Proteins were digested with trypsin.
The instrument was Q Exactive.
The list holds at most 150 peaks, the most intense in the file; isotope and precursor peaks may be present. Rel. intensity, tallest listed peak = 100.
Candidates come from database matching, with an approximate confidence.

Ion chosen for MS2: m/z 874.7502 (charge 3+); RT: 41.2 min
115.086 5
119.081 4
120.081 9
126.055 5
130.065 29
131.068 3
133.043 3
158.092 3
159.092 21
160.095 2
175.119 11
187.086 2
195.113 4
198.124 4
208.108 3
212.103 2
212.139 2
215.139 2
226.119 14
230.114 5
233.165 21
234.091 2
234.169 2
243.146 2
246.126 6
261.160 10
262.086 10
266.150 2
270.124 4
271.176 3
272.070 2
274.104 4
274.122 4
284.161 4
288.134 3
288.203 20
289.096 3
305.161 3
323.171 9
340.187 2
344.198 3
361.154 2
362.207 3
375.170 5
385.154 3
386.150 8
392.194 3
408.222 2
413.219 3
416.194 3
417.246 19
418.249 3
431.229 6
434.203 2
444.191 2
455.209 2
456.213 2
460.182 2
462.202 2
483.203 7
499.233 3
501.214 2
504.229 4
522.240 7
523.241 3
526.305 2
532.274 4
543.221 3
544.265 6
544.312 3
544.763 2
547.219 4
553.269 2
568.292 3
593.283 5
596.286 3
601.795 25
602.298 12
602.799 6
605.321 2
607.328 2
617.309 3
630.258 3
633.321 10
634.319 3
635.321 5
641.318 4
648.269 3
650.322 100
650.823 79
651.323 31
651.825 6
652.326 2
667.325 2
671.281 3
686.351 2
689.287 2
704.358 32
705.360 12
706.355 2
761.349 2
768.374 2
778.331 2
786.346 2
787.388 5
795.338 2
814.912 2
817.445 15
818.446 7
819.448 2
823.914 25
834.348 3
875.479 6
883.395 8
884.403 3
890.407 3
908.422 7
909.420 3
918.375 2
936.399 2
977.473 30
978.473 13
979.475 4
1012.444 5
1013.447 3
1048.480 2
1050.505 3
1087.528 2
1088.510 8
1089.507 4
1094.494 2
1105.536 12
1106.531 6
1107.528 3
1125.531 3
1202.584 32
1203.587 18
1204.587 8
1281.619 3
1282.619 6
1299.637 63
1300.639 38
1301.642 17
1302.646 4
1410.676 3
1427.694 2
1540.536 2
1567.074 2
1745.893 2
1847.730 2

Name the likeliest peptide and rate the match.
FITC[+57.0215]ISGEWTQPPQC[+57.0215]IATDELR
Confidence: confident

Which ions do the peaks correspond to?
120.081 = F immonium, 133.043 = C(cam) immonium, 158.092 = y1-NH3+, 159.092 = W immonium, 160.095 = W immonium isotope, 175.119 = y1+, 195.113 = internal PP, 198.124 = internal QP-CO, 212.103 = internal TQ-H2O, 215.139 = internal IT, 226.119 = internal QP, 230.114 = internal TQ, 233.165 = a2+, 234.091 = internal TC[+57.0215]-CO, 234.169 = a2+ isotope, 246.126 = internal C[+57.0215]I-CO, 261.160 = b2+, 262.086 = internal TC[+57.0215], 270.124 = internal WT-H2O, 271.176 = y2-NH3+, 274.104 = internal SGE, 274.122 = internal C[+57.0215]I, 288.134 = internal WT, 288.203 = y2+, 289.096 = internal QC[+57.0215], 323.171 = internal QPP, 344.198 = b3-H2O+, 361.154 = internal C[+57.0215]IS, 362.207 = b3+, 375.170 = internal ITC[+57.0215], 386.150 = internal PQC[+57.0215], 416.194 = internal WTQ, 417.246 = y3+, 418.249 = y3+ isotope, 460.182 = internal SGEW, 462.202 = internal TC[+57.0215]IS, 483.203 = internal PPQC[+57.0215], 499.233 = internal PQC[+57.0215]I, 504.229 = b4-H2O+, 522.240 = b4+, 523.241 = b4+ isotope, 532.274 = y4+, 544.265 = y9-H2O++, 544.763 = y9-H2O++ isotope, 553.269 = y9++, 593.283 = y10-NH3++, 596.286 = internal PPQC[+57.0215]I, 601.795 = y10++, 602.298 = y10++ isotope, 602.799 = y10++ 2nd isotope, 607.328 = a5+, 617.309 = b5-H2O+, 633.321 = y5+, 634.319 = y5+ isotope, 635.321 = b5+, 641.318 = y11-H2O++, 650.322 = y11++, 650.823 = y11++ isotope, 651.323 = y11++ 2nd isotope, 651.825 = y11++ 3rd isotope, 667.325 = internal PPQC[+57.0215]IA, 686.351 = y6-H2O+, 704.358 = y6+, 705.360 = y6+ isotope, 817.445 = y7+, 818.446 = y7+ isotope, 819.448 = y7+ 2nd isotope, 890.407 = b8-H2O+, 908.422 = b8+, 909.420 = b8+ isotope, 977.473 = y8+, 978.473 = y8+ isotope, 979.475 = y8+ 2nd isotope, 1087.528 = y9-H2O+, 1088.510 = y9-NH3+, 1089.507 = y9-NH3+ isotope, 1094.494 = b9+, 1105.536 = y9+, 1106.531 = y9+ isotope, 1107.528 = y9+ 2nd isotope, 1202.584 = y10+, 1203.587 = y10+ isotope, 1204.587 = y10+ 2nd isotope, 1281.619 = y11-H2O+, 1282.619 = y11-NH3+, 1299.637 = y11+, 1300.639 = y11+ isotope, 1301.642 = y11+ 2nd isotope, 1302.646 = y11+ 3rd isotope, 1410.676 = y12-NH3+, 1427.694 = y12+

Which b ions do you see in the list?
b2, b3, b4, b5, b8 and b9.

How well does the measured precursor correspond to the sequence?
Error +1.3 ppm vs. calculated m/z 874.7491.

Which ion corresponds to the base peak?
m/z 650.322: y11++, the last 11 residues (PPQCIATDELR), charge 2+.

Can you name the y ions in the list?
y1, y2, y3, y4, y5, y6, y7, y8, y9, y10, y11 and y12.